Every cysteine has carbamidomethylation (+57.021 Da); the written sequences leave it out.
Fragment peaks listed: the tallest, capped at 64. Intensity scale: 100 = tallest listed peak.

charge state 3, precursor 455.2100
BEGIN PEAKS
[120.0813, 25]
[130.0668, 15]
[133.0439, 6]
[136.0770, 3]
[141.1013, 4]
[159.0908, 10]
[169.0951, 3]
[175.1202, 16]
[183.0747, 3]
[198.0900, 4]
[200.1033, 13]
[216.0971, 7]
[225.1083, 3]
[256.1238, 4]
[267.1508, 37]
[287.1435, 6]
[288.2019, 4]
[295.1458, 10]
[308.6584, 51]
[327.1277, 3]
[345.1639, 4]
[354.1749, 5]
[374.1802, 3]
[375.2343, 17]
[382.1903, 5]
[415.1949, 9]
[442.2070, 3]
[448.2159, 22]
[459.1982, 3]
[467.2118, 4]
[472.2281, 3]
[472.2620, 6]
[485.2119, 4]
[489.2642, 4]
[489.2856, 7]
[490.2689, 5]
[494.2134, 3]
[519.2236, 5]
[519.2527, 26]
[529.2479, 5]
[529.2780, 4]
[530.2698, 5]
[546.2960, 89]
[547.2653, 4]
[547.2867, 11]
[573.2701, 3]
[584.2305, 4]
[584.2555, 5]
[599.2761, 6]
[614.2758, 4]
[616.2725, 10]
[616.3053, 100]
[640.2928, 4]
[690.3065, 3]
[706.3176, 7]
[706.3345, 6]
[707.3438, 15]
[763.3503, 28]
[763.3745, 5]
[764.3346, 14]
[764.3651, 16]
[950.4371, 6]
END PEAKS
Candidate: AQNTWGCGNSLR - secure
Chemical formula: C55H86N20O19S; Calculated mass: 1362.6099 Da; Intensity explained: 31%; Bond coverage: 9 of 11; Protein match: Prelamin-A/C (LMNA, P02545); Protein positions: 516-527
Identified fragments: y1 (175.1202) | y2 (288.2019) | y3 (375.2343) | y4 (489.2856) | y5 (546.2960) | y6 (706.3345) | y7 (763.3503) | b2 (200.1033) | b4 (415.1949) | y5-NH3 (529.2780) | b2-NH3 (183.0747) | b5-NH3 (584.2555) | b6-H2O (640.2928) | internal NTWG (459.1982) | imm(C(cam)) (133.0439) | imm(W) (159.0908)

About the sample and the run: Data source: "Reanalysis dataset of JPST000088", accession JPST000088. Sample: Homo sapiens. Protease used: trypsin. Data were collected on TripleTOF 5600.